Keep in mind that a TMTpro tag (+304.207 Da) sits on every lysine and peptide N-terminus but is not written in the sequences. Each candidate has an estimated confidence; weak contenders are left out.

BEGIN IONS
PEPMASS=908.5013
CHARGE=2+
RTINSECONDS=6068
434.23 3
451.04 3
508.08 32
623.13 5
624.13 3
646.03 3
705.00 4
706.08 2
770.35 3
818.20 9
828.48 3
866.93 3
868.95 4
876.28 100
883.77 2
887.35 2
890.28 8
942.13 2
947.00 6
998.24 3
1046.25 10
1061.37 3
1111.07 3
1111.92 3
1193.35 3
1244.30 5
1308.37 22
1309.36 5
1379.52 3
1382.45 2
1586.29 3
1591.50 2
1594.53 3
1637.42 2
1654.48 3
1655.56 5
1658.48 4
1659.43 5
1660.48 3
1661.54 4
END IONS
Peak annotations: y1 +K (451.04), y2 +G (508.08), y3 +N(deam) (623.13), y6 +EVM(ox) (998.24), y10 (1382.45), b4 (705.00), b5 +I (818.20), b7 +EV (1046.25), b8 +M(ox) (1193.35), b9 +N(deam) (1308.37), y3 isotope (624.13), b9 isotope (1309.36)
Plausible peptides:
1. EGTLIEVM(ox)N(deam)GK - firm
Calculated monoisotopic mass: 1814.9945 Da; Precursor error: -3.5 ppm; Intensity explained: 35%; Backbone bonds with an ion: 7 of 10; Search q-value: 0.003; Neutral mass: 1814.988 Da

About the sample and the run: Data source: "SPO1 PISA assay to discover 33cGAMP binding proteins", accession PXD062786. Material from Bacillus phage SPO1 was analysed. Infected lysate plus ligand (200 µM) heated 48–58 °C; soluble fraction reduced, alkylated, precipitated, trypsin/LysC digested, TMTpro 16-plex labelled, pooled, high-pH fractionated (6); Orbitrap Eclipse with FAIMS, 180-min nanoLC, SPS-MS3 quantification. The sample: material: phage-infected cell lysate; extract: soluble protein after heat treatment (PISA); multiplexed conditions: buffer control, 3′3′-cGAMP 200 µM, 3′3′-cGG 200 µM; heat gradient 48–58 °C. The proteins were cleaved with trypsin. The mass spectrometer used was Orbitrap Eclipse, with CID as the fragmentation method. Expect fragment mass errors of up to 0.5 m/z.